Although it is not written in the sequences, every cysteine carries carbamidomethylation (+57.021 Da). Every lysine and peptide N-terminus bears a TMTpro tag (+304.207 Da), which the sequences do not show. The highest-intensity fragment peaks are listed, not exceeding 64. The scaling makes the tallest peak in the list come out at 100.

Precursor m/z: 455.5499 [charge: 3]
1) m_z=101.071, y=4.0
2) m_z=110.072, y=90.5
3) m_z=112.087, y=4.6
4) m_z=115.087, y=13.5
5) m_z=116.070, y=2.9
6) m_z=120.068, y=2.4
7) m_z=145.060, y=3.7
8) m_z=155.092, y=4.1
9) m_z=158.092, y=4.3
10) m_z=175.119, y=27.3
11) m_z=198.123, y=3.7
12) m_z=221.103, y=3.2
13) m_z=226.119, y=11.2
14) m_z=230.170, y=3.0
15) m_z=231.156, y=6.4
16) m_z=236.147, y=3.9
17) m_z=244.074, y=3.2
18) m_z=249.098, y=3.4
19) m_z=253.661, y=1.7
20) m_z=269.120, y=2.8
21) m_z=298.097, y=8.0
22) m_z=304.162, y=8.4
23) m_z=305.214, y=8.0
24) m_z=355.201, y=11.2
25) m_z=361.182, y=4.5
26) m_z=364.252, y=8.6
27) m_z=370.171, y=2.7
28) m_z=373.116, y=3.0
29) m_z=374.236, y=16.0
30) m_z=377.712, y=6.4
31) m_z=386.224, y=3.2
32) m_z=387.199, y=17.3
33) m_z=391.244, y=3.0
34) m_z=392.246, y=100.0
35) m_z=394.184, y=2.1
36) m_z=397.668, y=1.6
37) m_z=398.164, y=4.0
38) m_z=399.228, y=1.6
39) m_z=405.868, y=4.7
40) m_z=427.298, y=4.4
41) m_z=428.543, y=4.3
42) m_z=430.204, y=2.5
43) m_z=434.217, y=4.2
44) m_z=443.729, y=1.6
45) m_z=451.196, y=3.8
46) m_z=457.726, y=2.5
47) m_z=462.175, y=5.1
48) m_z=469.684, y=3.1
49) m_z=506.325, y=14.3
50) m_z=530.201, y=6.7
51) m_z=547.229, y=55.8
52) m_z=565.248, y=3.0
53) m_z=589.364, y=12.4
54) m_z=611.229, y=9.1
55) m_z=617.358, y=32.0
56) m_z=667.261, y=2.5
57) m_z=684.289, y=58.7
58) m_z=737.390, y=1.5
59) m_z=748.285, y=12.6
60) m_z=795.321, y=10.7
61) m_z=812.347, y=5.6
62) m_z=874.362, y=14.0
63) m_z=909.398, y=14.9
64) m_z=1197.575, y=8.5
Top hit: SPQHCM[Oxidation]ER, probability 0.99
Modifications: oxidation on M6 | Share of listed intensity explained: 73% | From protein: Melanotransferrin (MELTF, P08582) | Neutral mass: 1363.628 Da
Identified fragments: Q immonium 101.071, H immonium 110.072, R-17 immonium 112.087, y1-17 158.092, y1 175.119, internal PQ-28 198.123, internal PQ 226.119, internal HC 298.097, y2 304.162, intact tag 305.214, a1 364.252, b4(2+) 377.712, y3-64 387.199, b1 392.246, parent-64(3+) 434.217, y3 451.196, b5(2+) 457.726, y4-64 547.229, a3 589.364, y4 611.229, b3 617.358, y5-64 684.289, b4-17 737.390, y5 748.285, y6-64 812.347, y7-64 909.398

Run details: The sample derives from Homo sapiens. Sample conditions: strain: HepaRG. The protease here was trypsin.